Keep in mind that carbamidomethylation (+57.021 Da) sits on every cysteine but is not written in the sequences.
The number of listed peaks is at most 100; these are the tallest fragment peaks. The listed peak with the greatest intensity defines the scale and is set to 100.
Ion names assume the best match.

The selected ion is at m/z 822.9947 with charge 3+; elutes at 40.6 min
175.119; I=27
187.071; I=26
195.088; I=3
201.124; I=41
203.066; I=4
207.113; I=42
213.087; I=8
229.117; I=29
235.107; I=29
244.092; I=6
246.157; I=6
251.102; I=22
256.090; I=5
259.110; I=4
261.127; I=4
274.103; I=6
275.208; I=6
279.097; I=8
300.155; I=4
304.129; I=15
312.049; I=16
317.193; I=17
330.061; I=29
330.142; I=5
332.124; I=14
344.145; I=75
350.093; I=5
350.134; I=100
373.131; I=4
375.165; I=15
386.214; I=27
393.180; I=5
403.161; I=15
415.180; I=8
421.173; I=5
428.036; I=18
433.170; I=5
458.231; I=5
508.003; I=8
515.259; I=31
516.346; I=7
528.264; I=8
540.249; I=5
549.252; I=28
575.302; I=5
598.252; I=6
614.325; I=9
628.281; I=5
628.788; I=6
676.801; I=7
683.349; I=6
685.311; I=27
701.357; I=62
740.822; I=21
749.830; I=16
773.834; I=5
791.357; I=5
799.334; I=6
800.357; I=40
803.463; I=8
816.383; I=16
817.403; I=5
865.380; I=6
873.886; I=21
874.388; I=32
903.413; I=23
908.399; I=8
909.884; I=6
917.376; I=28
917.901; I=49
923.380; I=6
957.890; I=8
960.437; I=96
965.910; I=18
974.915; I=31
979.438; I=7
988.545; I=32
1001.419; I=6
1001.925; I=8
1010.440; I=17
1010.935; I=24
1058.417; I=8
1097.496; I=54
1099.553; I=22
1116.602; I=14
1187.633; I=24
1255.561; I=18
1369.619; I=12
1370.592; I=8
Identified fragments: y1+ 175.119; y2+ 246.157; y3+ 317.193; y7+ 799.334; y10+ 1058.417; b2+ 187.071; b3+ 350.134; b4+ 421.173; y4-H3PO4+ 386.214; y5-H3PO4+ 515.259; y6-H3PO4+ 614.325; y7-H3PO4+ 701.357; y8-H3PO4+ 816.383; y9-H3PO4+ 903.413; y10-H3PO4+ 960.437; y11-H3PO4+ 1097.496; y11-H3PO4++ 549.252; y13-H3PO4+ 1255.561; y13-H3PO4++ 628.281; y14-H3PO4+ 1369.619; y14-H3PO4++ 685.311; y15-H3PO4++ 749.830; y16-H3PO4++ 800.357; y17-H3PO4++ 873.886; y18-NH3++ 957.890; y19-H3PO4++ 974.915; y20-H3PO4++ 1010.440; b3-H2O+ 332.124; b4-H2O+ 403.161; a4+ 393.180; HG internal 195.088; DS internal 203.066; YA-CO internal 207.113; YA internal 235.107; EN internal 244.092; DY-CO internal 251.102; ADS internal 274.103; DY internal 279.097; y13-H3PO4++ isotope 628.788; y17-H3PO4++ isotope 874.388; y20-H3PO4++ isotope 1010.935
Best match: ADYADSFTENGTHGSDSVES[Phospho]AAR [0.99]
Elemental formula: C97H144N29O45P | Monoisotopic mass: 2465.9609 Da | Error: +0.6 ppm | Explained intensity: 60% | Taxon: Klebsiella pneumoniae | Residues whose order the peaks leave open: A1-D2, D5-H13, G14-D16, S17-S20
Likely co-fragmented peptide: DLDLAQANATDQLKK (2+, m/z 822.43): b2+ 229.117; y2+ 275.208; b3+ 344.145; b5+ 528.264; y7+ 803.463; y9+ 988.545; y10+ 1116.602; y11+ 1187.633

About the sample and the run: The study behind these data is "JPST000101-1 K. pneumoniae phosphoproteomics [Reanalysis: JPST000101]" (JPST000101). The sample material stems from Klebsiella pneumoniae. The sample: extract: phosphopeptide enrichment. The proteins underwent trypsin digestion. Spectra from TripleTOF 5600.